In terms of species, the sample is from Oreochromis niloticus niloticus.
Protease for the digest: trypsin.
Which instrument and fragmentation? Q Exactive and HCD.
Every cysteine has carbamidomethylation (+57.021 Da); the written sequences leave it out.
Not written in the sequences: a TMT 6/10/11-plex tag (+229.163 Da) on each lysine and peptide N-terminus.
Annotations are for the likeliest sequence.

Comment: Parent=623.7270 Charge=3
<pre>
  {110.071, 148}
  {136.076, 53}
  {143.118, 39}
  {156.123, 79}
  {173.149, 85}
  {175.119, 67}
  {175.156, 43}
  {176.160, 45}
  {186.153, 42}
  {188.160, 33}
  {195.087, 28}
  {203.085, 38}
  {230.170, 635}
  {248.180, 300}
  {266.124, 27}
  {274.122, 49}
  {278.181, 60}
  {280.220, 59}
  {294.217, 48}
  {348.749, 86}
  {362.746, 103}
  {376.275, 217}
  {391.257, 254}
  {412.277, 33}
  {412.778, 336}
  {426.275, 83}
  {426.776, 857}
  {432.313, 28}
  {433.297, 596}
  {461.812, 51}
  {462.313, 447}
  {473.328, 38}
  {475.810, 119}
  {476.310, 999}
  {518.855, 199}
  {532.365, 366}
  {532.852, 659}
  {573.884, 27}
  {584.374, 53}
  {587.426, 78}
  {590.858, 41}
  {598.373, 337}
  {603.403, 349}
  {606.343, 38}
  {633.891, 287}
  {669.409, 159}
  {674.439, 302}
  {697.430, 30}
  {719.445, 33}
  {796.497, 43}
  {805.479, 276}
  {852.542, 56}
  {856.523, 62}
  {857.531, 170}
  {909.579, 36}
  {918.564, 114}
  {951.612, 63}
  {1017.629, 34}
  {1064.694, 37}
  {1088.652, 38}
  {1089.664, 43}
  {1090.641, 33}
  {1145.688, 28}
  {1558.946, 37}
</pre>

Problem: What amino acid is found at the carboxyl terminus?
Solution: Residue: lysine (K).

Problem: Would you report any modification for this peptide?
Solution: The answer is no.

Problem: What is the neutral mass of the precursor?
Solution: The neutral mass is 1868.159 Da, from (m/z − 1.00728) × 3.

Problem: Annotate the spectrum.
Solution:
Imm-H 110.071
HG internal 195.087
MA internal 203.085
cleaved tag 230.170
HGA internal 266.124
MAA internal 274.122
b1++ 294.217
b2++ 362.746
y1+ 376.275
b3++ 391.257
b4++ 426.776
y2+ 433.297
b5++ 476.310
y3+ 532.365
b6++ 532.852
b1+ 587.426
b7++ 598.373
y4+ 603.403
b8++ 633.891
b9++ 669.409
y5+ 674.439
y6+ 805.479
b4+ 852.542
y7+ 918.564
b5+ 951.612
y8+ 1017.629
b6+ 1064.694
y10+ 1145.688

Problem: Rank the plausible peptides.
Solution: KHGAVIMAAVGK, very high, 99%

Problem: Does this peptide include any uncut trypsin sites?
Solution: 1 left uncut: after K1.

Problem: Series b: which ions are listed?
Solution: b1, b2, b3, b4, b5, b6, b7, b8 and b9.